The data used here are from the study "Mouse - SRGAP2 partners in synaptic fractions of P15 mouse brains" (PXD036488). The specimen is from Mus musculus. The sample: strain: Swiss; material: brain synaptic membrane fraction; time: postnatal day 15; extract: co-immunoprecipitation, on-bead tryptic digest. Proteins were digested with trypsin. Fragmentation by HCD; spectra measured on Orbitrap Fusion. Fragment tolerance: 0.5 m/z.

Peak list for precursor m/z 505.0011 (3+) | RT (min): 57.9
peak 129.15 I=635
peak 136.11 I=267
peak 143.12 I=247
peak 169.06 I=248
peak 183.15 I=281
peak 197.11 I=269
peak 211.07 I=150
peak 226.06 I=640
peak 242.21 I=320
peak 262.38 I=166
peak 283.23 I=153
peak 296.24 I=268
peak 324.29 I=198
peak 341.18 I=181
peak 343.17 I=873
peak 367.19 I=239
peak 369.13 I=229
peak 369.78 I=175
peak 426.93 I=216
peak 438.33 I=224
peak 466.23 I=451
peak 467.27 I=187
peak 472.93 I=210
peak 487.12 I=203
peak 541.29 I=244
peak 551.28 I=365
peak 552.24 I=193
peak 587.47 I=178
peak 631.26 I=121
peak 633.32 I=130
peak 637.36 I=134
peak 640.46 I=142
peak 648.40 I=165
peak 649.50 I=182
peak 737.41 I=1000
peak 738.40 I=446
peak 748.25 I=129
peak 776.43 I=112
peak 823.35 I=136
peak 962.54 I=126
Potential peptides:
1. IKVPIPQPVVVPVK [confident, 99%]
Chemical formula: C74H129N17O16
Calculated monoisotopic mass: 1511.9803 Da
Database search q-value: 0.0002
Protein: MKIAA0044 protein (Ppp2r5c, Q6ZQK4)
Protein positions: 67-80
Neutral mass: 1511.981 Da
Order not fixed by the main ion series: I1-K2, P12-K14
Fragment ions: 343.17 [y3+], 541.29 [y5+], 640.46 [y6+], 737.41 [y7+], 369.13 [y7++], 962.54 [y9+], 242.21 [b2+], 341.18 [b3+], 438.33 [b4+], 551.28 [b5+], 648.40 [b6+], 776.43 [b7+], 487.12 [b9++], 631.26 [b6-NH3+], 738.40 [y7+ M+1]